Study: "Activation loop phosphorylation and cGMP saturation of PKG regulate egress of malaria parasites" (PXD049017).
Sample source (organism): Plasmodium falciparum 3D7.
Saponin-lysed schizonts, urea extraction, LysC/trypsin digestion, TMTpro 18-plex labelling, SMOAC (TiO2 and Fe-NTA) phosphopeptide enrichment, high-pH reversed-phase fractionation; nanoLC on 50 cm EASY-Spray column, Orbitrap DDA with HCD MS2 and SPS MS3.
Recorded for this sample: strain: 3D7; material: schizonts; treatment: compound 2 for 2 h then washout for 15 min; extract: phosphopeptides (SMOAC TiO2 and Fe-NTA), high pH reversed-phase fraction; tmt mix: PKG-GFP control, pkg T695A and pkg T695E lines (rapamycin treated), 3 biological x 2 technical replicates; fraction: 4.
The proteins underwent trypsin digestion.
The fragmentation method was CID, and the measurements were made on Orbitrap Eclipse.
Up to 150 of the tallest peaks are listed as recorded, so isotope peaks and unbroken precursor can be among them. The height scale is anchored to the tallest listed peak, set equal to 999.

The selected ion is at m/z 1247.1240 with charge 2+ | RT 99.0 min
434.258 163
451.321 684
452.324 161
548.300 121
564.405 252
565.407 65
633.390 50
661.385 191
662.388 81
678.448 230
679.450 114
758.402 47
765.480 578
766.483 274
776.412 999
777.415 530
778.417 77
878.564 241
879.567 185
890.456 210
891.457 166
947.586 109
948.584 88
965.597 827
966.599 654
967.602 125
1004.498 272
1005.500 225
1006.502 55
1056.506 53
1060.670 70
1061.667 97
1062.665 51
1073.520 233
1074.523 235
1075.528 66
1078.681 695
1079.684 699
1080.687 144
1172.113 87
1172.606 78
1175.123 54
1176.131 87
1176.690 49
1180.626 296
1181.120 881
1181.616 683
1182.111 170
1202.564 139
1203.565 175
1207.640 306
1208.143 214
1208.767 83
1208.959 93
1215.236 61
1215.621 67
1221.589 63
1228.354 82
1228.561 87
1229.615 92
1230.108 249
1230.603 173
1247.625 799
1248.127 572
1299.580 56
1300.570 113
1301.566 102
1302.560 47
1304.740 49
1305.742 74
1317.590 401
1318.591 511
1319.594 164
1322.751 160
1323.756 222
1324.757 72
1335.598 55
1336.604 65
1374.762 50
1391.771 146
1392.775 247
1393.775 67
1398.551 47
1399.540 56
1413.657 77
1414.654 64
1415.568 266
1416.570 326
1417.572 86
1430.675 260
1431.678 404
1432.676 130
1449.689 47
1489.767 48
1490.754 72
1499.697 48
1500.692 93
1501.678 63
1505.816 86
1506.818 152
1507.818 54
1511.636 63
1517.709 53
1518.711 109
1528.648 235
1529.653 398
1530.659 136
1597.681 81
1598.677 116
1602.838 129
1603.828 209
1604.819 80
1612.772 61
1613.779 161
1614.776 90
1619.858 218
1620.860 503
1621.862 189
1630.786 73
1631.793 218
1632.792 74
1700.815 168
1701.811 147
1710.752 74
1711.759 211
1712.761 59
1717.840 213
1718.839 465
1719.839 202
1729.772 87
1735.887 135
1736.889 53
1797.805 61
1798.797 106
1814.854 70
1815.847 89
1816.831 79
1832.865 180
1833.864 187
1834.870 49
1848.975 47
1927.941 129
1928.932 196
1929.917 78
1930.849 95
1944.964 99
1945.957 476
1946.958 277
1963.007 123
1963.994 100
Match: (+304.21)-ENLDNNS(+79.97)EDISLSNIK(+304.21)
Confidence: 0.99
Mods: a TMTpro tag on the N-terminus, phosphorylation on S7 and a TMTpro tag on K16
Formula: C89[13C]14H172N23[15N]4O41P
Precursor error: +1.7 ppm
Intensity explained: 64%
Bond coverage: 14 of 15
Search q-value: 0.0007
From protein: SWIB/MDM2 domain-containing protein (PF3D7_0611400, C6KSV9)
Residues: 449-464
Fragment matches:
mz,ion
776.412,b4
965.597,y6
1079.684,y7 isotope
1078.681,y7
451.321,y1
966.599,y6 isotope
765.480,y4
777.415,b4 isotope
1318.591,b9-98 isotope
1945.957,y14
1431.678,b10-98 isotope
1317.590,b9-98
1529.653,b10 isotope
1416.570,b9 isotope
1946.958,y14 isotope
766.483,y4 isotope
1004.498,b6
1415.568,b9
1430.675,b10-98
564.405,y2
1392.775,y10-98 isotope
878.564,y5
1074.523,b7-98 isotope
1528.648,b10
1073.520,b7-98
678.448,y3
1005.500,b6 isotope
1323.756,y9 isotope
1619.858,y12-98
1717.840,y12
890.456,b5
1928.932,y14-17
661.385,b3
1833.864,y13 isotope
879.567,y5 isotope
1832.865,y13
1203.565,b8-98 isotope
1700.815,y12-17
891.457,b5 isotope
1319.594,b9-98 2nd isotope
434.258,b1
452.324,y1 isotope
1322.751,y9
1506.818,y11-98 isotope
1701.811,y12-17 isotope
1391.771,y10-98
1080.687,y7 2nd isotope
1202.564,b8-98
1530.659,b10 2nd isotope
1432.676,b10-98 2nd isotope
1927.941,y14-18
967.602,y6 2nd isotope
548.300,b2
1598.677,b11-18 isotope
679.450,y3 isotope
947.586,y6-18
1798.797,b13-18 isotope
1944.964,b15-98
1815.847,y13-17
948.584,y6-18 isotope
1505.816,y11-98
1417.572,b9 2nd isotope
662.388,b3 isotope
1597.681,b11-18
778.417,b4 2nd isotope
1305.742,y9-18 isotope
1710.752,b12-18
1630.786,b12-98
1324.757,y9 2nd isotope
1060.670,y7-18
1814.854,y13-18
1393.775,y10-98 2nd isotope
1075.528,b7-98 2nd isotope
565.407,y2 isotope
1511.636,b10-17
1797.805,b13-18
1006.502,b6 2nd isotope
1507.818,y11-98 2nd isotope
1517.709,b11-98
633.390,a3
1304.740,y9-18
1834.870,y13 2nd isotope
1176.690,y8-17
758.402,b4-18
1398.551,b9-17